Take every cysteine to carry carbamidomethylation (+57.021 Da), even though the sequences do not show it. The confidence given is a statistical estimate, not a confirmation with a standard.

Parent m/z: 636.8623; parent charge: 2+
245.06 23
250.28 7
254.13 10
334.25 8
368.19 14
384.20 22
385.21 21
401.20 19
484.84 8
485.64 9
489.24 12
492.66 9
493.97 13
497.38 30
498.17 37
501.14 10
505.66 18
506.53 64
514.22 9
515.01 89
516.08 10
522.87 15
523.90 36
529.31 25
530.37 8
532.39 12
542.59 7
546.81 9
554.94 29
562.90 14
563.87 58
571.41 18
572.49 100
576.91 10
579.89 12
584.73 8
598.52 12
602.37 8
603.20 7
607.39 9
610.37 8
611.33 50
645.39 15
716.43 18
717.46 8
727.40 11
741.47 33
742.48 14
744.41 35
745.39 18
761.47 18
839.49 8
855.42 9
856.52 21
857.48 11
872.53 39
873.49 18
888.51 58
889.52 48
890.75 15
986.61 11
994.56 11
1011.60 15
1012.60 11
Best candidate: NNRFLVKRPE
Assignment confidence: confident
Modifications: none | Calculated mass: 1271.7099 Da | Explained intensity: 42% | Bond coverage: 8 of 9 | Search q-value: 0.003 | Source protein: Large ribosomal subunit protein eL28 (rpl44, O14069) | Species: Schizosaccharomyces pombe | Peptide ends: one end was not made by the enzyme
Ion assignments:
245.06: y2
401.20: y3
529.31: y4
741.47: y6
888.51: y7
522.87: y8++
579.89: y9++
385.21: b3
532.39: b4
645.39: b5
744.41: b6
872.53: b7
515.01: b8++
384.20: y3-NH3
610.37: y5-H2O
368.19: b3-NH3
514.22: b4-H2O
727.40: b6-NH3
855.42: b7-NH3
1011.60: b8-NH3
716.43: a6
530.37: y4 M+1
742.48: y6 M+1
745.39: b6 M+1
873.49: b7 M+1
1012.60: b8-NH3 M+1

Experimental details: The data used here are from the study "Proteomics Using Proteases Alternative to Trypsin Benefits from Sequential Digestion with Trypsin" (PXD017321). The biological source of the sample is Schizosaccharomyces pombe OY26. Sample details: strain: oy26; material: whole cell lysate; extract: in-gel digest with GluC. Cleaved with Glu-C. Spectra were recorded on LTQ Orbitrap Elite using CID fragmentation. The fragment scans are low resolution (about ±0.5 m/z).